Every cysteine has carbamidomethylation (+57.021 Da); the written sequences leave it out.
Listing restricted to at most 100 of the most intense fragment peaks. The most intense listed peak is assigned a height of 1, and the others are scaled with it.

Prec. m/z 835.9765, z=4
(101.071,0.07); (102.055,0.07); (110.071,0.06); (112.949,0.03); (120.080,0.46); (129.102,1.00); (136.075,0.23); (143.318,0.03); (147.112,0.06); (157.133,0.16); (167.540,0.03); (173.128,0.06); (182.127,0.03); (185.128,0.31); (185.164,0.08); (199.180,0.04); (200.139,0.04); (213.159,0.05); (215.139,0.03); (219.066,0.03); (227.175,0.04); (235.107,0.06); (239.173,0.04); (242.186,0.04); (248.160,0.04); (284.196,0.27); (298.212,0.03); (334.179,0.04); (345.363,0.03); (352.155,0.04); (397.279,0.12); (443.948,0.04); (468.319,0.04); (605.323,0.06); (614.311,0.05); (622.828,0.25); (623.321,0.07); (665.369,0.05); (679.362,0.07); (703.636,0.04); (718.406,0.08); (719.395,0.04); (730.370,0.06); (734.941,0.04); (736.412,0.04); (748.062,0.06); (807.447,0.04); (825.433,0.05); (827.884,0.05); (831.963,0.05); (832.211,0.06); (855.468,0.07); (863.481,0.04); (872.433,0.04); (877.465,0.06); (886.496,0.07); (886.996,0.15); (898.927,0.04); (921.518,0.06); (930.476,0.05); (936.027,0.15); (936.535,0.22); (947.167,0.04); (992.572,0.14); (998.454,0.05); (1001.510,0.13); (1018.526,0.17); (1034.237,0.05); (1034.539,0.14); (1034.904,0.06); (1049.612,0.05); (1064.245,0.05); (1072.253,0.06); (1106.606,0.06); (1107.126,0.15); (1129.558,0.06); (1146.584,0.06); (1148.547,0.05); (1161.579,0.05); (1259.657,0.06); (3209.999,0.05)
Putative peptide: KINASTDSLAKDLIVSALKLIQYHLTQQTK
Certainty: 99%
Backbone bonds with an ion: 16 of 29
From protein: A-kinase anchor protein 4 (AKAP4, Q5JQC9)
Location: 532-561
Species: Homo sapiens
Measured neutral mass: 3339.877 Da
Residues the ladder does not order: K1-I2, N3-D7, S8-L9, K11-D12, S16-L20, T26-Q28
Identified fragments: y1 +K = 147.112; y2 +T = 248.160; y5 +TQQ = 605.323; y6 +L = 718.406; y7 +H = 855.468; y8 +Y = 1018.526; y9 +Q = 1146.584; y10 +I = 1259.657; y15²⁺ = 886.496; y16²⁺ +V = 936.027; y17²⁺ +I = 992.572; b2 +KI = 242.186; b7 = 730.370; b9 +SL = 930.476; b10 +A = 1001.510; b12²⁺ +KD = 622.828; b13²⁺ +L = 679.362; y1-H2O = 129.102; y9-NH3 = 1129.558; b12-NH3²⁺ = 614.311; Imm-Q = 101.071; Imm-H = 110.071; Imm-Y = 136.075; y16²⁺+i = 936.535

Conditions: This sample is of Homo sapiens origin. Experimental condition: material: ejaculated spermatozoa. The technique used to fragment the peptides was HCD.